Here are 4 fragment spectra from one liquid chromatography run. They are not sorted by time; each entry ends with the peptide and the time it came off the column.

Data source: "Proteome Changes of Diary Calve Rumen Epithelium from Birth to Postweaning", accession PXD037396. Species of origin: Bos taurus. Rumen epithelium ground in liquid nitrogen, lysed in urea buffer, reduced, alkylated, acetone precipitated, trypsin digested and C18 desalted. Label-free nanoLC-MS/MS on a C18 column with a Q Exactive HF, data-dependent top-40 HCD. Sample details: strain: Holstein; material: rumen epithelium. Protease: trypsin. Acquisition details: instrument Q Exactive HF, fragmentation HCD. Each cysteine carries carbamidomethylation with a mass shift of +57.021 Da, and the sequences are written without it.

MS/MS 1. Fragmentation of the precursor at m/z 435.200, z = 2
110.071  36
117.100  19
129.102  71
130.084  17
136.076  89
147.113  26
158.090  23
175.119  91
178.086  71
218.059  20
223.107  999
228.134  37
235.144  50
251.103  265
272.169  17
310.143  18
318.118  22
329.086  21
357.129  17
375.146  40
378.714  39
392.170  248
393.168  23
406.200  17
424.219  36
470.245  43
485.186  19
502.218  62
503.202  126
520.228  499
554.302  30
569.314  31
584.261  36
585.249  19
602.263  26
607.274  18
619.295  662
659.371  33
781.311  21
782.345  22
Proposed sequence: SYVQGCR
Confidence: probable, 90%
What each peak is: 223.107 is a2, 619.295 is y5, 520.228 is y4, 251.103 is b2, 392.170 is y3, 503.202 is y4-NH3, 175.119 is y1, 136.076 is immonium Y, 502.218 is y4-H2O, 375.146 is y3-NH3, 228.134 is int. VQ, 158.090 is y1-NH3, 218.059 is int. GC
RT: 9.0 min

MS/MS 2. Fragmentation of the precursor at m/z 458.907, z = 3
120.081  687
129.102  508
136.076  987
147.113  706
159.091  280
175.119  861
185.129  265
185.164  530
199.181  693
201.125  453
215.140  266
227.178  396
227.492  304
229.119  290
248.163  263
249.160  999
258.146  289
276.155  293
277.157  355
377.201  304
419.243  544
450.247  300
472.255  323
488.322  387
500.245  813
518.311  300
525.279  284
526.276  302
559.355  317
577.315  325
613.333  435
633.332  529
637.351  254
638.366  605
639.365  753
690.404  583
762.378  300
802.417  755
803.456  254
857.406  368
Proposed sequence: DREVIEDVMLR
Confidence: confident, 99%
What each peak is: 175.119 is y1, 500.245 is b4, 419.243 is y3, 633.332 is y5, 613.333 is b5, 857.406 is b7, 762.378 is y6, 518.311 is y4
RT: 37.7 min

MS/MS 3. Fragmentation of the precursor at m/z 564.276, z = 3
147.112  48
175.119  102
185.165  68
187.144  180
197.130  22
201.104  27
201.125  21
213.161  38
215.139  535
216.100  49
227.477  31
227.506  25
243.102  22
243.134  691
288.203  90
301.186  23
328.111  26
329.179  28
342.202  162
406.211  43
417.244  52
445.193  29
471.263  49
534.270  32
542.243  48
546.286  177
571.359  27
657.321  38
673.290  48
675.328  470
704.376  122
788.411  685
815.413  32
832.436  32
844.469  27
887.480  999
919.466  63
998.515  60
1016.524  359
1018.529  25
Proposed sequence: TIDDPMVSQGLQCVK
Confidence: confident, 99%
What each peak is: 215.139 is b2, 187.144 is a2, 704.376 is y6, 919.466 is y8, 542.243 is b5, 147.112 is y1, 673.290 is b6, 406.211 is y3, 832.436 is y7, 815.413 is y7-NH3, 534.270 is y4, 445.193 is b4, 1018.529 is y9, 197.130 is b2-H2O
RT: 37.0 min

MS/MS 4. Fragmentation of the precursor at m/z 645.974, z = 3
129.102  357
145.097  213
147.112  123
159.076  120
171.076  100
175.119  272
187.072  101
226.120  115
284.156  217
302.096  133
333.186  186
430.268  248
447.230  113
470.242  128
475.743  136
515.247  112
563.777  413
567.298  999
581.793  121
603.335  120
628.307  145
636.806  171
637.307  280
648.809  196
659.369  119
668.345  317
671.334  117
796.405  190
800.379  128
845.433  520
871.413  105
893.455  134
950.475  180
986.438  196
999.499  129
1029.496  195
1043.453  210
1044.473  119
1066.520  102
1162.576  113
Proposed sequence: KVQAEDEADGPQTPHASR
Confidence: confident, 99%
What each peak is: 567.298 is y5, 668.345 is y6, 175.119 is y1, 284.156 is y5²⁺, 1043.453 is b10, 986.438 is b9, 796.405 is y7, 333.186 is y3, 950.475 is y9, 475.743 is y9²⁺, 893.455 is y8, 470.242 is y4, 800.379 is b7, 159.076 is int. AS, 671.334 is b6, 226.120 is int. PQ, 447.230 is y8²⁺, 871.413 is b8, 187.072 is int. AD
RT: 9.0 min